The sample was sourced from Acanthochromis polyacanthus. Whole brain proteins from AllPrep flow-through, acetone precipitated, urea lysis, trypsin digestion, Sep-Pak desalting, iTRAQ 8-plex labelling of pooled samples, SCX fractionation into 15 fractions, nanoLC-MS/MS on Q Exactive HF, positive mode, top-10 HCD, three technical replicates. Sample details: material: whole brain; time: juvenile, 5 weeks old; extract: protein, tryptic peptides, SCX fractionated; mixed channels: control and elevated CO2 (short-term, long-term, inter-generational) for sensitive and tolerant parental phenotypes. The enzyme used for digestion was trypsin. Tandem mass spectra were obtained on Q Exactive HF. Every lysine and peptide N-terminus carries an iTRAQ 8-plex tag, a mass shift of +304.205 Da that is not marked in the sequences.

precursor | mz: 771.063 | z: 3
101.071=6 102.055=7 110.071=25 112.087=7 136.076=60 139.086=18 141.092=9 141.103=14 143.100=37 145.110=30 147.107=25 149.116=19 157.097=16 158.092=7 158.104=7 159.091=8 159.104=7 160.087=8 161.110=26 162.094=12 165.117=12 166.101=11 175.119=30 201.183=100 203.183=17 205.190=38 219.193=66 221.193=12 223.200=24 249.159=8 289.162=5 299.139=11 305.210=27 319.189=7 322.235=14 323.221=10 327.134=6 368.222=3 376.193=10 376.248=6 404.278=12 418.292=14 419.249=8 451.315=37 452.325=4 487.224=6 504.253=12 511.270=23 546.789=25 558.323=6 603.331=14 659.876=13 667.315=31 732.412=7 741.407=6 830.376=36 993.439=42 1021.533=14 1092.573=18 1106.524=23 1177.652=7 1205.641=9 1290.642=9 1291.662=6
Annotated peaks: 175.119 -> y1, 289.162 -> y3, 376.193 -> y4, 504.253 -> y5, 667.315 -> y6, 830.376 -> y7, 993.439 -> y8, 1106.524 -> y9, 1290.642 -> y11, 1021.533 -> b6, 511.270 -> b6²⁺, 1092.573 -> b7, 546.789 -> b7²⁺, 603.331 -> b8²⁺, 659.876 -> b9²⁺, 741.407 -> b10²⁺, 158.092 -> y1-NH3, 487.224 -> y5-NH3, 558.323 -> b2-NH3, 101.071 -> Imm-Q, 112.087 -> Imm-R-NH3, 136.076 -> Imm-Y, 305.210 -> tag ion
Proposed peptide: NRPSFDAILYYYQSGGR
Probability: 99%
Elemental formula: C98[13C]7H155N28[15N]O30
Share of listed intensity explained: 38%